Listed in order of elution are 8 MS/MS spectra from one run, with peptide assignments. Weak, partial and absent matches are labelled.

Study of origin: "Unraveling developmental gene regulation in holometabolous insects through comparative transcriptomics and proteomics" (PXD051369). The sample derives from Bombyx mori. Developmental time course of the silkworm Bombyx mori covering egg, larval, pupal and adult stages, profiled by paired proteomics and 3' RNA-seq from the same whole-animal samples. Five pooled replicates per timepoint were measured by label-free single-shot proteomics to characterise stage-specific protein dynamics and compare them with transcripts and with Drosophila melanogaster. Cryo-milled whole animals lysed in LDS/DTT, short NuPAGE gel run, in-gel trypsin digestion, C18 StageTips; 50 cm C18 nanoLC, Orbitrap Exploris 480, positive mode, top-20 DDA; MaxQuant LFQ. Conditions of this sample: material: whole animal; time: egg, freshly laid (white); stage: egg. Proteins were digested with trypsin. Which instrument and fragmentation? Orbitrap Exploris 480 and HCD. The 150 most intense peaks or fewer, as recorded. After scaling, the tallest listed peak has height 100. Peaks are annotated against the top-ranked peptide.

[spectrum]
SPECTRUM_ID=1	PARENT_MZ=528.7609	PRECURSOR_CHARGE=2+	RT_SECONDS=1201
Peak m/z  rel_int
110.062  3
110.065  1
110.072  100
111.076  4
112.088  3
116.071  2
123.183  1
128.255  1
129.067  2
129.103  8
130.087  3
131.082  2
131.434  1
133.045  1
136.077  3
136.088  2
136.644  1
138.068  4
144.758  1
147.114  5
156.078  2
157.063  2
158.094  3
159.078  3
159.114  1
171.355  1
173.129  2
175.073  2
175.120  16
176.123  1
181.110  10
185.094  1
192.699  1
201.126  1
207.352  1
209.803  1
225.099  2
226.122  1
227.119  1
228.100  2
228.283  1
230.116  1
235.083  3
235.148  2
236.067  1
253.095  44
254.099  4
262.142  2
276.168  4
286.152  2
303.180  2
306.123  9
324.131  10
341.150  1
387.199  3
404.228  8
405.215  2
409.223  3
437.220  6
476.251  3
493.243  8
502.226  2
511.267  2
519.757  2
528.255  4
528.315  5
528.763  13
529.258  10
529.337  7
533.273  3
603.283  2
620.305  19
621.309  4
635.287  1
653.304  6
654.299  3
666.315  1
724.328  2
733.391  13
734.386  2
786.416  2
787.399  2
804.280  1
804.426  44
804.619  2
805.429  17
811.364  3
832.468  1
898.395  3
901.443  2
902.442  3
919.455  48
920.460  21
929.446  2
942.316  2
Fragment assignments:
175.12 → y1
303.18 → y2
404.23 → y3
533.27 → y4
620.31 → y5
733.39 → y6
804.43 → y7
919.46 → y8
253.10 → b2
324.13 → b3
437.22 → b4
158.09 → y1-NH3
286.15 → y2-NH3
387.20 → y3-NH3
603.28 → y5-NH3
786.42 → y7-H2O
787.40 → y7-NH3
901.44 → y8-H2O
235.08 → b2-H2O
306.12 → b3-H2O
635.29 → b6-H2O
225.10 → a2
409.22 → a4
519.76 → prec-H2O²⁺
528.76 → prec²⁺
173.13 → int IS-CO
201.13 → int IS
230.12 → int TQ
110.07 → Imm-H
112.09 → Imm-R-NH3
111.08 → Imm-H 13C
176.12 → y1 13C
254.10 → b2 13C
621.31 → y5 13C
805.43 → y7 13C
920.46 → y8 13C
Sequence: HDAISETQR
Est. probability: 99%

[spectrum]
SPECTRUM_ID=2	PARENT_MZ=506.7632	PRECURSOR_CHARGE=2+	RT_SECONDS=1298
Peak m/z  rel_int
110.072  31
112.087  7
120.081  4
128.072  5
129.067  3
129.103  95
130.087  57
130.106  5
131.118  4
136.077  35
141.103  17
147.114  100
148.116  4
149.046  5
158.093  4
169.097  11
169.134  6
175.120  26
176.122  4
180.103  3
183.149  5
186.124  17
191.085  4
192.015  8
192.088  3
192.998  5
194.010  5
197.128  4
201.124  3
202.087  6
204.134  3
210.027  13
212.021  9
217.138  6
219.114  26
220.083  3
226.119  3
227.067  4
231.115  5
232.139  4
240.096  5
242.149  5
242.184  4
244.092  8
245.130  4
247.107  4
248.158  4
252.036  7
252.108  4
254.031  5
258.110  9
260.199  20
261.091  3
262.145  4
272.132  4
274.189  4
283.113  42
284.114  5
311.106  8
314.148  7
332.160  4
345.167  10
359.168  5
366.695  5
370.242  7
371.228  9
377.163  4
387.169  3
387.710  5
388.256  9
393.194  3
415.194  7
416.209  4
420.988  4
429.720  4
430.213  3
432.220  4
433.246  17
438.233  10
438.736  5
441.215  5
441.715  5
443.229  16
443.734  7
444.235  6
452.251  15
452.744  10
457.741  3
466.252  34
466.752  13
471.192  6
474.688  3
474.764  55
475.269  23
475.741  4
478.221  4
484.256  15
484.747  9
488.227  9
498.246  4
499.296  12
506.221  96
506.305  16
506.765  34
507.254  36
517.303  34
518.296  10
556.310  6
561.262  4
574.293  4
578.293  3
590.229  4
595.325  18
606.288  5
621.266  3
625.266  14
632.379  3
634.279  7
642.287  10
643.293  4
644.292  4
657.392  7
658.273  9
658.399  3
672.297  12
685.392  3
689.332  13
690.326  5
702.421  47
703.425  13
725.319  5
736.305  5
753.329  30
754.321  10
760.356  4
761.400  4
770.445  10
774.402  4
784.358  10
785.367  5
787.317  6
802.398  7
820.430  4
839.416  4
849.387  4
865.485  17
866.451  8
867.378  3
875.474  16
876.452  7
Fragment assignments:
147.11 → y1
260.20 → y2
388.26 → y3
517.30 → y4
702.42 → y5
865.49 → y6
433.25 → y6²⁺
311.11 → b2
625.27 → b4
753.33 → b5
129.10 → y1-H2O
130.09 → y1-NH3
371.23 → y3-NH3
499.30 → y4-H2O
685.39 → y5-NH3
247.11 → b2-CH4SO
478.22 → b3-H2O
689.33 → b5-CH4SO
736.31 → b5-NH3
849.39 → b6-NH3
283.11 → a2
474.76 → prec-CH4SO²⁺
498.25 → prec-NH3²⁺
506.77 → prec²⁺
443.23 → int K[Carbamidomethyl]EQ
556.31 → int K[Carbamidomethyl]EQI
136.08 → Imm-Y
130.11 → y1-H2O 13C
148.12 → y1 13C
284.11 → a2 13C
444.24 → int K[Carbamidomethyl]EQ 13C
475.27 → prec-CH4SO²⁺ 13C
703.43 → y5 13C
Sequence: M[Oxidation]YK[Carbamidomethyl]EQIK
Est. probability: 75%

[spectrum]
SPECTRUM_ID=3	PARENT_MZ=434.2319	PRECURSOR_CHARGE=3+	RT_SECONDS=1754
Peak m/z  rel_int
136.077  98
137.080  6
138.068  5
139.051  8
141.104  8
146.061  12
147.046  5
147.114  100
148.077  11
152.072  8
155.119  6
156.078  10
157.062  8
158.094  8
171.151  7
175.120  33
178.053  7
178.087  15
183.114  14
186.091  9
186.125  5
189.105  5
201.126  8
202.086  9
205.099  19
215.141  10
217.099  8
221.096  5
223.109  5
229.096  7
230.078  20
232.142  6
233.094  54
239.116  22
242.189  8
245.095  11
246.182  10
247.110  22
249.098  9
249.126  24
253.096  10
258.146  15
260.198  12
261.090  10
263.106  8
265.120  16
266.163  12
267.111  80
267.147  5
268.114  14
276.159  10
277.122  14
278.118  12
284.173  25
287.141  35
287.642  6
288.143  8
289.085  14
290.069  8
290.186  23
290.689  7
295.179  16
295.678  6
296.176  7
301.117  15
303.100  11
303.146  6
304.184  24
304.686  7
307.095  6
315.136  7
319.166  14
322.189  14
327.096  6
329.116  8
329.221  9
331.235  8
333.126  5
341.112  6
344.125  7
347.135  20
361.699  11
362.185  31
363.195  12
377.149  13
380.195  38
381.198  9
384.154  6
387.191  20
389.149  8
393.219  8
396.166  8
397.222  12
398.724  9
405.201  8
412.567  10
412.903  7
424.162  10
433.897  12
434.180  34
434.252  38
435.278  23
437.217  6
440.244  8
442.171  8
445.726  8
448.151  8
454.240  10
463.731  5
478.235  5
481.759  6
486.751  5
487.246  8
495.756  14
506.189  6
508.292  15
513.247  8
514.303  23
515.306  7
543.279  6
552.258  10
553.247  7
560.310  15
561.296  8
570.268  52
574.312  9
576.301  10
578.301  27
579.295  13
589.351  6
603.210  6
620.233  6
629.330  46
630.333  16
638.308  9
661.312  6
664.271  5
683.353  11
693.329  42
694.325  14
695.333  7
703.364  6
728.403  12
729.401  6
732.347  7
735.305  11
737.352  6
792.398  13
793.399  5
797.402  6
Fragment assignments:
147.11 → y1
246.18 → y2
393.22 → y3
578.30 → y5
693.33 → y6
792.40 → y7
267.11 → b2
380.20 → b3
508.29 → b4
304.18 → b5²⁺
361.70 → b6²⁺
454.24 → b8²⁺
329.22 → y3-CH4SO
514.30 → y5-CH4SO
629.33 → y6-CH4SO
728.40 → y7-CH4SO
249.10 → b2-H2O
362.19 → b3-H2O
589.35 → b5-H2O
295.18 → b5-H2O²⁺
445.73 → b8-NH3²⁺
239.12 → a2
412.57 → prec-CH4SO³⁺
433.90 → prec³⁺
301.12 → int DGQ
333.13 → int GQM[Oxidation]
448.15 → int DGQM[Oxidation]
268.11 → b2 13C
295.68 → b5-H2O²⁺ 13C
304.69 → b5²⁺ 13C
381.20 → b3 13C
412.90 → prec-CH4SO³⁺ 13C
515.31 → y5-CH4SO 13C
630.33 → y6-CH4SO 13C
729.40 → y7-CH4SO 13C
793.40 → y7 13C
Sequence: HEIKVDGQM[Oxidation]VK as its M+1 isotope
Est. probability: 99%

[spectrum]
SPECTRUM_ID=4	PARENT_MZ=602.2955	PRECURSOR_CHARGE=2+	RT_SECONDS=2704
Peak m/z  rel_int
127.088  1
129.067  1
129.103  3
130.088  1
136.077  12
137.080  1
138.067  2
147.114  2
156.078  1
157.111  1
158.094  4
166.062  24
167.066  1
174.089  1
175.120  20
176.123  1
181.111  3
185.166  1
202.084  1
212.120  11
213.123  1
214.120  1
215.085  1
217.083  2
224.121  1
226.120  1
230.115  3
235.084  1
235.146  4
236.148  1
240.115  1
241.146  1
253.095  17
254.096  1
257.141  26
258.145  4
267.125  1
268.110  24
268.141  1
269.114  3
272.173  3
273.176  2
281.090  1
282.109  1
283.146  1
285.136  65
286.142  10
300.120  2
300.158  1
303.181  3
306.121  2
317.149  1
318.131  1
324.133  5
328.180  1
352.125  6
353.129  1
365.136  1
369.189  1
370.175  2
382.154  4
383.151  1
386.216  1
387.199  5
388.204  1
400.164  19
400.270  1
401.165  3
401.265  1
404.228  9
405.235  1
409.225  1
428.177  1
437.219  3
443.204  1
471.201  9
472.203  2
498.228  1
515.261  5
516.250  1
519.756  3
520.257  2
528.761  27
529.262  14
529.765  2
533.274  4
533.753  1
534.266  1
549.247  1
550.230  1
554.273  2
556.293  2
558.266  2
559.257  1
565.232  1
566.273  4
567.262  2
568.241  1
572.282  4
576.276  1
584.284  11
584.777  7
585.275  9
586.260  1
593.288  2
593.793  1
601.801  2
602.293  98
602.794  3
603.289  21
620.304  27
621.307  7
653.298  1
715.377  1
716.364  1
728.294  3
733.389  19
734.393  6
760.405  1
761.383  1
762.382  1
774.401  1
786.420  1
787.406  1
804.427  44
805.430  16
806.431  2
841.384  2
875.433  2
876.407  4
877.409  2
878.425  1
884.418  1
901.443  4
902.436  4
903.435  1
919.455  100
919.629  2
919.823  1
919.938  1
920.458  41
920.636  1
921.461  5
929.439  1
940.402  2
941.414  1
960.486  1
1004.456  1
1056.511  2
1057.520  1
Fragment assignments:
175.12 → y1
303.18 → y2
404.23 → y3
533.27 → y4
620.30 → y5
733.39 → y6
804.43 → y7
919.46 → y8
1056.51 → y9
528.76 → y9²⁺
285.14 → b2
400.16 → b3
471.20 → b4
584.28 → b5
157.11 → y1-H2O
158.09 → y1-NH3
386.22 → y3-H2O
387.20 → y3-NH3
515.26 → y4-H2O
516.25 → y4-NH3
715.38 → y6-H2O
716.36 → y6-NH3
786.42 → y7-H2O
787.41 → y7-NH3
901.44 → y8-H2O
902.44 → y8-NH3
519.76 → y9-H2O²⁺
267.13 → b2-H2O
382.15 → b3-H2O
566.27 → b5-H2O
257.14 → a2
443.20 → a4
556.29 → a5
593.29 → prec-H2O²⁺
602.29 → prec²⁺
217.08 → int SE
230.12 → int TQ
253.10 → int HD
300.12 → int SET-H2O
300.16 → int DAI
318.13 → int SET
324.13 → int HDA
437.22 → int HDAI
176.12 → y1 13C
254.10 → int HD 13C
258.15 → a2 13C
286.14 → b2 13C
388.20 → y3-NH3 13C
401.17 → b3 13C
405.24 → y3 13C
472.20 → b4 13C
520.26 → y9-H2O²⁺ 13C
529.26 → y9²⁺ 13C
529.77 → y9²⁺ 13C2
593.79 → prec-H2O²⁺ 13C
602.79 → prec²⁺ 13C
621.31 → y5 13C
734.39 → y6 13C
805.43 → y7 13C
806.43 → y7 13C2
903.44 → y8-NH3 13C
1057.52 → y9 13C
Sequence: FHDAISETQR
Est. probability: 99%

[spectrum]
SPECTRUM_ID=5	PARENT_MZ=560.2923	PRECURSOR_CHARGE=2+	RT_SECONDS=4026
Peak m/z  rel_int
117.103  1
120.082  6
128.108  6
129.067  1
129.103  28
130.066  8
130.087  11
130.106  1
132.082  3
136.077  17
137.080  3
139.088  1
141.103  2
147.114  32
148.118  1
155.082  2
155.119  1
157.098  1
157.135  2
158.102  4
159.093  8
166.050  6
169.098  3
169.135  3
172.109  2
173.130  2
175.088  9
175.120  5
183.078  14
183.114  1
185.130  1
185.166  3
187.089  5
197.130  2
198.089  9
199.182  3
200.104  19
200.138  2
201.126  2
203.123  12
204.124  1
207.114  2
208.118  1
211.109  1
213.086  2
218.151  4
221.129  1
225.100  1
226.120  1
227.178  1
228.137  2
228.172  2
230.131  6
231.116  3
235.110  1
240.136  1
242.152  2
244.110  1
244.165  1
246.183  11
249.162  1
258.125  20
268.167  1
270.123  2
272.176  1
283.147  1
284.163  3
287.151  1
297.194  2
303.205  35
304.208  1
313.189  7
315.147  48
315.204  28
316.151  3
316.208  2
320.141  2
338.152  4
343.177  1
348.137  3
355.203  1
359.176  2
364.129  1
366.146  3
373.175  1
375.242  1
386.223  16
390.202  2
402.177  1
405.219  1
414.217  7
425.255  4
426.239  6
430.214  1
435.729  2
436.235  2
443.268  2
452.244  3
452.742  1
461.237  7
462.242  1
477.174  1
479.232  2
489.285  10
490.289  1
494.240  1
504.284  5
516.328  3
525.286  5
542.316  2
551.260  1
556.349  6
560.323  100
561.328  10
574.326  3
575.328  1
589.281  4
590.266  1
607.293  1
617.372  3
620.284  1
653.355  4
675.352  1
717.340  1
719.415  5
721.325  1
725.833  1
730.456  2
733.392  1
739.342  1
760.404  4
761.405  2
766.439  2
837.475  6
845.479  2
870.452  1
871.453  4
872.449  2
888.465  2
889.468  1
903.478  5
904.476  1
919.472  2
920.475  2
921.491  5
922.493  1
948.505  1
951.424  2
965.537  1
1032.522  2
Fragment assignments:
147.11 → y1
390.20 → y3
461.24 → y4
574.33 → y5
760.40 → y6
888.47 → y7
231.12 → b2
359.18 → b3
129.10 → y1-H2O
130.09 → y1-NH3
373.18 → y3-NH3
870.45 → y7-H2O
435.73 → y7-H2O²⁺
203.12 → a2
159.09 → Imm-W
130.11 → y1-H2O 13C
148.12 → y1 13C
204.12 → a2 13C
436.24 → y7-H2O²⁺ 13C
462.24 → y4 13C
575.33 → y5 13C
761.41 → y6 13C
871.45 → y7-H2O 13C
872.45 → y7-H2O 13C2
889.47 → y7 13C
Sequence: MVQWIANEK as its M+1 isotope
Est. probability: 80%

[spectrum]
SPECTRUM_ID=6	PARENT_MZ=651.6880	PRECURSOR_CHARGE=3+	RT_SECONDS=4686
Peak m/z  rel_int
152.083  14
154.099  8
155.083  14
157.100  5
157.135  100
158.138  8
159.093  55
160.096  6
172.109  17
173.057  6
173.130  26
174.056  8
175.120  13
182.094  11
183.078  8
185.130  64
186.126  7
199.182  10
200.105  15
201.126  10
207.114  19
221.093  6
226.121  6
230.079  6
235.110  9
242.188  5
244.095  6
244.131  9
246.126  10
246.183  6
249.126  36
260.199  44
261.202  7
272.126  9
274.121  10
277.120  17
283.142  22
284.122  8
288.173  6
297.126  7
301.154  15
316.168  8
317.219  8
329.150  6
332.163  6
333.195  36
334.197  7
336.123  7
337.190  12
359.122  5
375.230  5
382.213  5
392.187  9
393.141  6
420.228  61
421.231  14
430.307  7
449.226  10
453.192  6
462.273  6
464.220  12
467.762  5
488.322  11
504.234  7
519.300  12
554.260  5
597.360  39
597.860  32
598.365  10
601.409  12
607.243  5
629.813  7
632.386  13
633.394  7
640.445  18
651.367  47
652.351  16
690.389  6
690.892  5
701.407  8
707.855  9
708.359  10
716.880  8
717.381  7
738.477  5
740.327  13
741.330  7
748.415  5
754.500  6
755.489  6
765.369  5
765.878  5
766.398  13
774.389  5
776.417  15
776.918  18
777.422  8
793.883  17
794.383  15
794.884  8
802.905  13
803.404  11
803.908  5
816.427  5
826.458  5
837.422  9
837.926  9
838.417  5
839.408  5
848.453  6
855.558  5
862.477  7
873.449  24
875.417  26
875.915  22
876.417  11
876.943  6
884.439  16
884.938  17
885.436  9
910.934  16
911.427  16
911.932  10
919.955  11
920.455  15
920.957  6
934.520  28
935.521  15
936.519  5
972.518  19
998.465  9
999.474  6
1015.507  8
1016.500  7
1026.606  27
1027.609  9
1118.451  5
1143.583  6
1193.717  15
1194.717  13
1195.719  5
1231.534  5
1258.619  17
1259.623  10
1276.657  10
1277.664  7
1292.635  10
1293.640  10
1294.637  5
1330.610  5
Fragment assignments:
260.20 → y2
375.23 → y3
1193.72 → y11
597.36 → y11²⁺
690.39 → y13²⁺
776.42 → y15²⁺
200.11 → b2
301.15 → b3
1293.64 → b13
242.19 → y2-H2O
182.09 → b2-H2O
183.08 → b2-NH3
283.14 → b3-H2O
382.21 → b4-H2O
554.26 → b6-H2O
740.33 → b8-H2O
837.42 → b17-H2O²⁺
172.11 → a2
261.20 → y2 13C
597.86 → y11²⁺ 13C
598.37 → y11²⁺ 13C2
690.89 → y13²⁺ 13C
741.33 → b8-H2O 13C
776.92 → y15²⁺ 13C
777.42 → y15²⁺ 13C2
837.93 → b17-H2O²⁺ 13C
1194.72 → y11 13C
1195.72 → y11 13C2
1294.64 → b13 13C
Sequence: QATVGDADPANRPGLLDLK as its M+2 isotope
Est. probability: 90%

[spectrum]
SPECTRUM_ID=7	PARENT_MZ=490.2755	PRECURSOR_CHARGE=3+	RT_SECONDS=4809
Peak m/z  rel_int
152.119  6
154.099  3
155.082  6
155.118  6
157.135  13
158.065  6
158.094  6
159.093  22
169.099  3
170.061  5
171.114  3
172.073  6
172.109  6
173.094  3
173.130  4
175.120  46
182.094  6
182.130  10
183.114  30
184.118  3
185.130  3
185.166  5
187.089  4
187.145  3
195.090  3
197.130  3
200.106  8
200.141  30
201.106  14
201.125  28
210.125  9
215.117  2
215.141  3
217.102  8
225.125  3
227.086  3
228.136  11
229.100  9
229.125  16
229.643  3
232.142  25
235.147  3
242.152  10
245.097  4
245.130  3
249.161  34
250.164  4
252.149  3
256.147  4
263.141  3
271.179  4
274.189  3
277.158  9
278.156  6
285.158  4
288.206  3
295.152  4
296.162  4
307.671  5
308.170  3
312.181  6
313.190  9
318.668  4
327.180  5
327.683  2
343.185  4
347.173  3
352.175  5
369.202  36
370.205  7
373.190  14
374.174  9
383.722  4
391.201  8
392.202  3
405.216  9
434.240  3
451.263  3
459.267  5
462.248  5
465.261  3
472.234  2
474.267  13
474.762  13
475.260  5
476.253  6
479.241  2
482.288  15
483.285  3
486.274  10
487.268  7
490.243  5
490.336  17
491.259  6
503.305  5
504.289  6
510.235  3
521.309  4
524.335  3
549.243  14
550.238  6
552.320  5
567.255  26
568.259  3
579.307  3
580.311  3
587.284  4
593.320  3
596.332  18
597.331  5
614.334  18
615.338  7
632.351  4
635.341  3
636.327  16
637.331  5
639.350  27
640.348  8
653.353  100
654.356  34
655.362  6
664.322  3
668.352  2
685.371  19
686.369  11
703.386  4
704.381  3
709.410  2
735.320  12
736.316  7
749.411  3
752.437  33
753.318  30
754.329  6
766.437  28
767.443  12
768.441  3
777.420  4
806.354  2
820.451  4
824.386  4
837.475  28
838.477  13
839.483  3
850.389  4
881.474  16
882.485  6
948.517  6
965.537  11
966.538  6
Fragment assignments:
175.12 → y1
312.18 → y2
369.20 → y3
482.29 → y4
596.33 → y5
653.35 → y6
327.18 → y6²⁺
766.44 → y7
383.72 → y7²⁺
837.48 → y8
965.54 → y9
228.14 → b2
391.20 → b3
504.29 → b4
632.35 → b5
703.39 → b6
158.09 → y1-NH3
295.15 → y2-NH3
352.18 → y3-NH3
465.26 → y4-NH3
579.31 → y5-NH3
636.33 → y6-NH3
318.67 → y6-NH3²⁺
749.41 → y7-NH3
820.45 → y8-NH3
948.52 → y9-NH3
474.76 → y9-NH3²⁺
210.13 → b2-H2O
373.19 → b3-H2O
374.17 → b3-NH3
486.27 → b4-H2O
614.33 → b5-H2O
685.37 → b6-H2O
200.14 → a2
157.14 → int AI-CO
171.11 → int IG
172.07 → int GN
172.11 → int QA-CO
185.13 → int AI
195.09 → int GH
200.11 → int QA
235.15 → int VY-CO
242.15 → int IQ
249.16 → int YI-CO
263.14 → int VY
277.16 → int YI
285.16 → int IGN
313.19 → int IQA
405.22 → int YIQ
476.25 → int YIQA
250.16 → int YI-CO 13C
327.68 → y6²⁺ 13C
370.21 → y3 13C
392.20 → b3 13C
475.26 → y9-NH3²⁺ 13C
597.33 → y5 13C
615.34 → b5-H2O 13C
637.33 → y6-NH3 13C
654.36 → y6 13C
655.36 → y6 13C2
686.37 → b6-H2O 13C
767.44 → y7 13C
768.44 → y7 13C2
838.48 → y8 13C
839.48 → y8 13C2
966.54 → y9 13C
Sequence: QVYIQAIGNLGHR
Est. probability: 99%

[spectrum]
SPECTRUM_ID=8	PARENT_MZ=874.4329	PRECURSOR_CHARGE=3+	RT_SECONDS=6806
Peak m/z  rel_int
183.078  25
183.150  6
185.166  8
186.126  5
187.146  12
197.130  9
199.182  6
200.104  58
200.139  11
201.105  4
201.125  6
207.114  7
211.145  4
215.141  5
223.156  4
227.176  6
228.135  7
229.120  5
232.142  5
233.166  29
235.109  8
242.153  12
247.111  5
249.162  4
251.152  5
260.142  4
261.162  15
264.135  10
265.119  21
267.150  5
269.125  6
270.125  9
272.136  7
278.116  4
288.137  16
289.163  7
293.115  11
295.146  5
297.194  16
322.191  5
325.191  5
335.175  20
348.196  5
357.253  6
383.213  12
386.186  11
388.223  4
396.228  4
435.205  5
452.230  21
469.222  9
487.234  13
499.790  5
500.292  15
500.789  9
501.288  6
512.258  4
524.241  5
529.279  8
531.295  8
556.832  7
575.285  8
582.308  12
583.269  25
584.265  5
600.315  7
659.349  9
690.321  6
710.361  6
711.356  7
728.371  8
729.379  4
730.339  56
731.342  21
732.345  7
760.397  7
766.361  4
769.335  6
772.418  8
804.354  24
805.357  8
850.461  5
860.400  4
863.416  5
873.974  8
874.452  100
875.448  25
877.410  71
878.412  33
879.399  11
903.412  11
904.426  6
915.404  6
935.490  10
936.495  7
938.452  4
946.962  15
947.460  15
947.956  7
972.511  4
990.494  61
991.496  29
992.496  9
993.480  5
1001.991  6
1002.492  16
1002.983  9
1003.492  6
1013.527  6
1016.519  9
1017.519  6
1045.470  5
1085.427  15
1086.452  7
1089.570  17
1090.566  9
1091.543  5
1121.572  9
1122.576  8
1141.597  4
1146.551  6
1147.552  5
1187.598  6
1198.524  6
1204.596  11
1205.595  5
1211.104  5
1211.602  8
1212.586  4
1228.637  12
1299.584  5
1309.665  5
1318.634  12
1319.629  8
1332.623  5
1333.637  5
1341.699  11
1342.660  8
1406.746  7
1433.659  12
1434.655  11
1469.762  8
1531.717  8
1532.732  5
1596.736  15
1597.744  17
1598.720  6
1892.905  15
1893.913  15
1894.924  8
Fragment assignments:
289.16 → y2
452.23 → y3
583.27 → y4
730.34 → y5
877.41 → y6
990.49 → y7
1089.57 → y8
1204.60 → y9
1318.63 → y10
1433.66 → y11
1596.74 → y12
1892.91 → y15
946.96 → y15²⁺
1211.10 → y19²⁺
200.10 → b2
386.19 → b3
487.23 → b4
600.32 → b5
728.37 → b6
1531.72 → b13
766.36 → b13²⁺
272.14 → y2-NH3
435.21 → y3-NH3
938.45 → y15-NH3²⁺
1001.99 → y16-H2O²⁺
1002.49 → y16-NH3²⁺
183.08 → b2-NH3
469.22 → b4-H2O
582.31 → b5-H2O
710.36 → b6-H2O
711.36 → b6-NH3
187.15 → int TL-CO
197.13 → int TL-H2O
200.14 → int AK
215.14 → int TL
233.17 → int LF-CO
242.15 → int LQ
260.14 → int WT-CO
261.16 → int LF
267.15 → int FF-CO
270.13 → int WT-H2O
278.12 → int YN
288.14 → int WT
295.15 → int FF
297.19 → int PAK
529.28 → int QWTL
575.29 → int PAKYD
729.38 → b6 13C
731.34 → y5 13C
732.35 → y5 13C2
878.41 → y6 13C
947.46 → y15²⁺ 13C
947.96 → y15²⁺ 13C2
991.50 → y7 13C
992.50 → y7 13C2
1090.57 → y8 13C
1205.60 → y9 13C
1211.60 → y19²⁺ 13C
1319.63 → y10 13C
1434.66 → y11 13C
1532.73 → b13 13C
1597.74 → y12 13C
1893.91 → y15 13C
1894.92 → y15 13C2
Sequence: AQWTLQPAKYDNDVLFFMYNR as its M+1 isotope
Est. probability: 99%